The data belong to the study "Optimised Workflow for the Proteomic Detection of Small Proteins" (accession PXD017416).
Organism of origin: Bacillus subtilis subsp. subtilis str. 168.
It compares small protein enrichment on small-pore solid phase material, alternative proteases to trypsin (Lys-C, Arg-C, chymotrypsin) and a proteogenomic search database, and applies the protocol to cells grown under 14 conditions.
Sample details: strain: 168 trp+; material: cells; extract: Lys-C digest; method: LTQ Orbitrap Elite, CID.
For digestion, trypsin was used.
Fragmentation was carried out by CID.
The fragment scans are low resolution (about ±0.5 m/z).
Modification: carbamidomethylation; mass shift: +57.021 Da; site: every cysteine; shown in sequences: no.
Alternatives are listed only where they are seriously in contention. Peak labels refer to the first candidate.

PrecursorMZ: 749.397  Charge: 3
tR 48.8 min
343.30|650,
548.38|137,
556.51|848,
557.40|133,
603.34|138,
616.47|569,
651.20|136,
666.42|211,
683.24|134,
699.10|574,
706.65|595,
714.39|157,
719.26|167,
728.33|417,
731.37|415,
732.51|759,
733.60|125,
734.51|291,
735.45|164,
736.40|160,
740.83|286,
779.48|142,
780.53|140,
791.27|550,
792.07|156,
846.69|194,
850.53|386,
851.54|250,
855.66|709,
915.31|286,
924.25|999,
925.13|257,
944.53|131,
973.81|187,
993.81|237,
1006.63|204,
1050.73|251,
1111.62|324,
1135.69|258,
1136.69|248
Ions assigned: 548.38 is y5, 1111.62 is y10, 556.51 is y10^2+, 699.10 is y13^2+, 734.51 is y14^2+, 791.27 is y15^2+, 855.66 is y16^2+, 924.25 is y17^2+, 616.47 is y17^3+, 973.81 is y18^2+, 683.24 is y19^3+, 666.42 is b7, 779.48 is b8, 850.53 is b9, 1006.63 is b11, 1135.69 is b12, 993.81 is b20^2+, 343.30 is y3-NH3, 846.69 is y16-H2O^2+, 1050.73 is b21^2+ or y20-H2O^2+, 851.54 is b9 isotope
Likeliest peptide: AGATVHELAGVEPNPRVSTVNK, probability 0.90
Calculated monoisotopic mass: 2245.1815 Da
Backbone bonds with an ion: 11 of 21
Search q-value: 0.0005
Organism: Bacillus subtilis
Order not shown by the fragments: A1-A3, G10-V11, P13-V17, S18-V20, N21-K22